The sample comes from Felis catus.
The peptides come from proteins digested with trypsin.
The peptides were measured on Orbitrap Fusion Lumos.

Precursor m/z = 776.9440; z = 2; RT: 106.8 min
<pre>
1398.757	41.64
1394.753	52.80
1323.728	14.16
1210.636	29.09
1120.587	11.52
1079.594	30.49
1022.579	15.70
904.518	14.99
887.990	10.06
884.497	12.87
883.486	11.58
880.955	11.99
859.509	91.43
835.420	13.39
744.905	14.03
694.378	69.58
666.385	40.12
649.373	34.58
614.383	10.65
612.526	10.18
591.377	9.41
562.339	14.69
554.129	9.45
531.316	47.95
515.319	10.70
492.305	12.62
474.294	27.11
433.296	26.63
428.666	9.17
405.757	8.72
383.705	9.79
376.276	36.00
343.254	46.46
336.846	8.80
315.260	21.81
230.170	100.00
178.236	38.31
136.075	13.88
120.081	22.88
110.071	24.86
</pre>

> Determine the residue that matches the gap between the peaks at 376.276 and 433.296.
A residue mass of 57.021, that of glycine (G), matches the observed gap of 57.020.

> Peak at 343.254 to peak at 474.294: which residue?
Taking the difference yields 131.040, in agreement with methionine (M), residue mass 131.040.

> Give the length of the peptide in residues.
10 residues in total.

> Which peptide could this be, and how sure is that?
[+229.1629]-LMGYPLSEGK[+229.1629]
Assignment confidence: very strong

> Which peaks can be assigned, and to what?
Y immonium 136.075, cleaved tag 230.170, a1+ 315.260, b1+ 343.254, y1+ 376.276, y2+ 433.296, b2+ 474.294, b3+ 531.316, y3+ 562.339, y4+ 649.373, a4+ 666.385, b4+ 694.378, y6+ 859.509, b6+ 904.518, y7+ 1022.579, y8+ 1079.594, b8+ 1120.587, y9+ 1210.636